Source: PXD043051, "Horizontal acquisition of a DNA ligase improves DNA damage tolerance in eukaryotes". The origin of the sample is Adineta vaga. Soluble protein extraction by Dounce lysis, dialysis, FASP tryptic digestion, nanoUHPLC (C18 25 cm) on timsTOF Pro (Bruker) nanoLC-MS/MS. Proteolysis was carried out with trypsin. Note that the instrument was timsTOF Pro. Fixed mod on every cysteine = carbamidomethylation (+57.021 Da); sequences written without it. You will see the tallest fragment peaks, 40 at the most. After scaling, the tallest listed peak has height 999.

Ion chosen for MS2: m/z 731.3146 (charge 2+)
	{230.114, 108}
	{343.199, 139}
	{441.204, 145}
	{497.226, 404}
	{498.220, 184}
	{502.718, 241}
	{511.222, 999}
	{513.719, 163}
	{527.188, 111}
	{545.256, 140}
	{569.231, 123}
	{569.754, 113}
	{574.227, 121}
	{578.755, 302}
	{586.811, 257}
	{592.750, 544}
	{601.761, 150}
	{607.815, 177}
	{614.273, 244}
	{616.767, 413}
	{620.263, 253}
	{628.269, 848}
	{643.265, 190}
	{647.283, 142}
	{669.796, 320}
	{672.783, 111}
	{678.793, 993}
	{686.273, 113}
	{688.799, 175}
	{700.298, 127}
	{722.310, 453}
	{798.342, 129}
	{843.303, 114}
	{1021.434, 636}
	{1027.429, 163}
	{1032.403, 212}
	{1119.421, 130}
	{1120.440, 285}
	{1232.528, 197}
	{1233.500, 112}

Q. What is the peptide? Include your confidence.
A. TQLSDHDSHYATS
Reliability: 0.99

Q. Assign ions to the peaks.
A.
511.222,b9++
678.793,b12++
628.269,b11++
1021.434,b9
592.750,b10++
722.310,precursor-H2O++
616.767,y11++
669.796,b12-H2O++
1032.403,y9
1232.528,y11
441.204,y4
647.283,y6-H2O
545.256,b5
343.199,b3
1119.421,y10
230.114,b2

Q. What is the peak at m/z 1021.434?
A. The identity of the m/z 1021.434 peak is b9: the first 9 residues (TQLSDHDSH), charge 1+.

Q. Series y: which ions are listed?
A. y4, y9, y10 and y11.

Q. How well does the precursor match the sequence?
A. We calculate m/z 731.3157, so the error is -1.5 ppm.